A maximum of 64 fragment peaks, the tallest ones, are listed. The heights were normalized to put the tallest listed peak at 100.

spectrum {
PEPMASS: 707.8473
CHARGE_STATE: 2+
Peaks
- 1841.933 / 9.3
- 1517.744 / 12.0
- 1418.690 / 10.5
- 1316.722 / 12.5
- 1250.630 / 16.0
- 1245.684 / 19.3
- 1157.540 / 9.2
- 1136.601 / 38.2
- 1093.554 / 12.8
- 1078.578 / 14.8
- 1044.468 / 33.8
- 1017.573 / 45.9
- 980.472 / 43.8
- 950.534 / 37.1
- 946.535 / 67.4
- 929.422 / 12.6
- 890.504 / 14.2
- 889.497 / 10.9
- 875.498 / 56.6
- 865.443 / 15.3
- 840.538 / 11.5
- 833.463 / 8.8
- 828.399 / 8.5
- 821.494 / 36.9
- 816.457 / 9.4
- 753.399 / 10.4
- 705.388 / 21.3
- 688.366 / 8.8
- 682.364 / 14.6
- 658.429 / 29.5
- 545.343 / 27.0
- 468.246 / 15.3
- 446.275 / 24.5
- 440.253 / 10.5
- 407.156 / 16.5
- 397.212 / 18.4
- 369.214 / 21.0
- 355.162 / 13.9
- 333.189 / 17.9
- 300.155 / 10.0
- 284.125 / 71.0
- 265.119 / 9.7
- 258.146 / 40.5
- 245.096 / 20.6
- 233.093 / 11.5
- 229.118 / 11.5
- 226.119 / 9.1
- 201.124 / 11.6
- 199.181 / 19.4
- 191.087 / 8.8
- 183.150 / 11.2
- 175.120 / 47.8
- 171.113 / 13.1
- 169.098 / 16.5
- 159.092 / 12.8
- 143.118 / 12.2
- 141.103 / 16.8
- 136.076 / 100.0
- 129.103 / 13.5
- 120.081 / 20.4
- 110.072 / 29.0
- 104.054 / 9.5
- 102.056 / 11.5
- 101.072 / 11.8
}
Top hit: SGLIDTTEM[+15.9949]YLR [90%]
Mods: oxidation on M9
Calculated monoisotopic mass: 1413.6810 Da
Error: -0.7 ppm
Share of listed intensity explained: 26%
Cleavages seen: 5 of 11
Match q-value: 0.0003
Interpreted peaks: 175.120 [y1], 828.399 [y6], 929.422 [y7], 1044.468 [y8], 1157.540 [y9], 258.146 [b3], 865.443 [y7-CH4SO], 980.472 [y8-CH4SO], 1093.554 [y9-CH4SO], 468.246 [b5-H2O], 102.056 [imm(E)], 104.054 [imm(M)], 136.076 [imm(Y)]

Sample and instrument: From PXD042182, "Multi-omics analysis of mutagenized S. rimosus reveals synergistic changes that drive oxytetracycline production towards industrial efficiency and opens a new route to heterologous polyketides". Organism of origin: Streptomyces rimosus subsp. rimosus. The sample: material: cells. Digestion of the proteins employed trypsin. The data come from Q Exactive HF. Multiply charged fragments may be listed at their singly charged m/z, since the data were charge-deconvoluted.